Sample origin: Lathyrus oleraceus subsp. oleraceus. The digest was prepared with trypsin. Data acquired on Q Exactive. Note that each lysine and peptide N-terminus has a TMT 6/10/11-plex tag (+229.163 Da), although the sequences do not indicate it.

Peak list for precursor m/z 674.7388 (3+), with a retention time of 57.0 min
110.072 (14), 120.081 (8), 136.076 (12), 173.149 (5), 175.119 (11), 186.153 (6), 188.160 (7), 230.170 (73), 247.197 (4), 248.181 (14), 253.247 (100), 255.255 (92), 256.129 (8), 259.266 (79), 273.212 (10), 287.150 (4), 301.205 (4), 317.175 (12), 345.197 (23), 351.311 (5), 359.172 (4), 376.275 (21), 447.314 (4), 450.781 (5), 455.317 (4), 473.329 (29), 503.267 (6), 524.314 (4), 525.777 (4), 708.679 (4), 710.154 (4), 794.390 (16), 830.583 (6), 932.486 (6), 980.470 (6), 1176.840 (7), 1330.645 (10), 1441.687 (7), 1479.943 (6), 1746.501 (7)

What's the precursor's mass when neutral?
2021.195 Da; that is (m/z − 1.00728) times 3.

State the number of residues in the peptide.
It has 11 residues.

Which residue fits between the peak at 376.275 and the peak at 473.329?
Gap of 97.054 observed, consistent with residue mass 97.053 for proline (P).

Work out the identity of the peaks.
376.28 is y1, 473.33 is y2, 830.58 is y3, 345.20 is b1, 503.27 is b3, 794.39 is b5, 980.47 is b6, 455.32 is y2-H2O, 136.08 is Imm-Y, 230.17 is intact tag

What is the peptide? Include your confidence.
N[Deamidated]GTYQWIVKPK
Reliability: 99%

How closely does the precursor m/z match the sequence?
Error in ppm: +1.4 (calculated m/z 674.7379).

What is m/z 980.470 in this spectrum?
Ion b6 is the peak at m/z 980.470: the first 6 residues (NGTYQW), charge 1+.

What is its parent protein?
inositol-3-phosphate synthase (KIW84_052674, A0A9D4WQZ3, Pisum sativum), residues 37 to 47.

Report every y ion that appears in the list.
y1, y2 and y3.